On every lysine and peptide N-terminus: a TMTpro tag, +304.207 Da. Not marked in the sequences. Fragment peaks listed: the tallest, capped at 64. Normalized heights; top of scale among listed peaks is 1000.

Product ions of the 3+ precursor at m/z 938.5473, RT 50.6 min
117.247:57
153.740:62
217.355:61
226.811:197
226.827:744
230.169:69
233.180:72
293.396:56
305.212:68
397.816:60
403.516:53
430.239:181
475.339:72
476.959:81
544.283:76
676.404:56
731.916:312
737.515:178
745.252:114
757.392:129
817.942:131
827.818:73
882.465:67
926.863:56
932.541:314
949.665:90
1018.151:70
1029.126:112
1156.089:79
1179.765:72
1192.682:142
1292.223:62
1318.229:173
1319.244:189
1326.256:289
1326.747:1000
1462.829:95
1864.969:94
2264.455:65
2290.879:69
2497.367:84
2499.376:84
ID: KIVTEGDKSSVVNNPTGR
Conf.: 90%
Close rivals: -
Calculated monoisotopic mass: 2812.6228 Da
Error: -1.0 ppm
Share of listed intensity explained: 36%
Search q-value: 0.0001
Interpreted peaks: 305.212 = cleaved tag; 430.239 = y4; 475.339 = b3++; 544.283 = y5; 676.404 = b7++; 731.916 = y11++; 737.515 = b1; 757.392 = y7; 817.942 = y13++; 882.465 = y14++; 932.541 = parent-H2O+++; 949.665 = b3; 1029.126 = b11++; 1179.765 = b5; 1192.682 = b14++; 1462.829 = y11; 1864.969 = y15

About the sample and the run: The proteins were cleaved with trypsin. Run on Orbitrap Fusion Lumos.